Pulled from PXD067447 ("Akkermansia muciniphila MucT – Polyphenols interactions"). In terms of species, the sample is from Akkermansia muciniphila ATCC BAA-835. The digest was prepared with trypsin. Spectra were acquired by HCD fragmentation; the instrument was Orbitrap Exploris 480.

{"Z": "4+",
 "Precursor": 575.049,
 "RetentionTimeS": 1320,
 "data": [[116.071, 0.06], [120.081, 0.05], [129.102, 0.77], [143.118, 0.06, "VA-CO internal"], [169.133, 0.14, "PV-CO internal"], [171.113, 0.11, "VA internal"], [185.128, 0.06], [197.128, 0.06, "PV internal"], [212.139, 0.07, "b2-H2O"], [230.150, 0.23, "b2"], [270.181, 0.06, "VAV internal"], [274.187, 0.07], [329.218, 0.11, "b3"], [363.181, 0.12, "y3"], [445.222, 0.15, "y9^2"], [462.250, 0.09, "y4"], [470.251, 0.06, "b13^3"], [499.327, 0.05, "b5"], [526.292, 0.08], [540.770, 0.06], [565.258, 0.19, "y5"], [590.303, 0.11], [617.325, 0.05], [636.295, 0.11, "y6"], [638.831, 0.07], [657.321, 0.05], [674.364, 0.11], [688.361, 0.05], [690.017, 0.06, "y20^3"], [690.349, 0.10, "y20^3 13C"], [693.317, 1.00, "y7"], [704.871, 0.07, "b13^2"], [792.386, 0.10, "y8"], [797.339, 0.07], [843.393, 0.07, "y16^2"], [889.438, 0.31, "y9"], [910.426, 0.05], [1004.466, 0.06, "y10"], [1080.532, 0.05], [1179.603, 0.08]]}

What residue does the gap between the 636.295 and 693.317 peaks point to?
The peaks are 57.022 apart, matching glycine (G) with residue mass 57.021.

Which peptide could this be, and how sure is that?
TKVAVISHDDKVDPVGACVGMR
Conf.: confident, 99%
Lower-ranked matches: none

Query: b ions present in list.
b2, b3, b5 and b13.

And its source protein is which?
Transcription termination/antitermination protein NusA (nusA, B2UQQ4), residues 238 to 259.